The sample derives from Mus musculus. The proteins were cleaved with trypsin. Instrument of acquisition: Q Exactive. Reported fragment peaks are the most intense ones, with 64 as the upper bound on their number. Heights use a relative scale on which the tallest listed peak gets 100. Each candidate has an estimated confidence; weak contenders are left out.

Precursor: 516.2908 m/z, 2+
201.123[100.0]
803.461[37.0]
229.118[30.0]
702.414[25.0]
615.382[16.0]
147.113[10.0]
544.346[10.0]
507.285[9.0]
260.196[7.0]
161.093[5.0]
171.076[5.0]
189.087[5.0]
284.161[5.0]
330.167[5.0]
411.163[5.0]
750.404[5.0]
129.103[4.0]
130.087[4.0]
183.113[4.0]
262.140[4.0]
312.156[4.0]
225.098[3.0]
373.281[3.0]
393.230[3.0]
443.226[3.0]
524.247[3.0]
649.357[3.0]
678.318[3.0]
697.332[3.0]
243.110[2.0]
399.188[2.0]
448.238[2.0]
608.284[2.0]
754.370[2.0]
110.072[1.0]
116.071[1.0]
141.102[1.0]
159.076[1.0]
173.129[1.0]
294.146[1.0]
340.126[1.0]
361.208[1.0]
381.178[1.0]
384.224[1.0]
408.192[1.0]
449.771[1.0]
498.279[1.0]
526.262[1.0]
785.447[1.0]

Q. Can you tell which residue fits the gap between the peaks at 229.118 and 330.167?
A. Here the gap is 101.049, a match for threonine (T) with its residue mass of 101.048.

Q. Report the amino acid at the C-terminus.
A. K, that is, lysine.

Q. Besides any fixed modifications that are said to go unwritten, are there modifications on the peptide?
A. No, nothing to report.

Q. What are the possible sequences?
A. DLTSAGNLLK
Match probability: 0.99

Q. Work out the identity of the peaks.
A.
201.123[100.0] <a2>
803.461[37.0] <y8>
229.118[30.0] <b2>
702.414[25.0] <y7>
615.382[16.0] <y6>
147.113[10.0] <y1>
544.346[10.0] <y5>
507.285[9.0] <precursor-18^2>
260.196[7.0] <y2>
161.093[5.0] <int. TS-28>
171.076[5.0] <int. TS-18>
189.087[5.0] <int. TS>
284.161[5.0] <?>
330.167[5.0] <b3>
411.163[5.0] <?>
750.404[5.0] <?>
129.103[4.0] <y1-18>
130.087[4.0] <y1-17>
183.113[4.0] <?>
262.140[4.0] <?>
312.156[4.0] <b3-18>
225.098[3.0] <?>
373.281[3.0] <y3>
393.230[3.0] <y8-18^2>
443.226[3.0] <?>
524.247[3.0] <?>
649.357[3.0] <?>
678.318[3.0] <?>
697.332[3.0] <?>
243.110[2.0] <int. AGN>
399.188[2.0] <b4-18>
448.238[2.0] <?>
608.284[2.0] <?>
754.370[2.0] <b8-18>
110.072[1.0] <?>
116.071[1.0] <?>
141.102[1.0] <?>
159.076[1.0] <int. SA>
173.129[1.0] <?>
294.146[1.0] <?>
340.126[1.0] <?>
361.208[1.0] <?>
381.178[1.0] <?>
384.224[1.0] <?>
408.192[1.0] <?>
449.771[1.0] <y9-18^2>
498.279[1.0] <?>
526.262[1.0] <?>
785.447[1.0] <y8-18>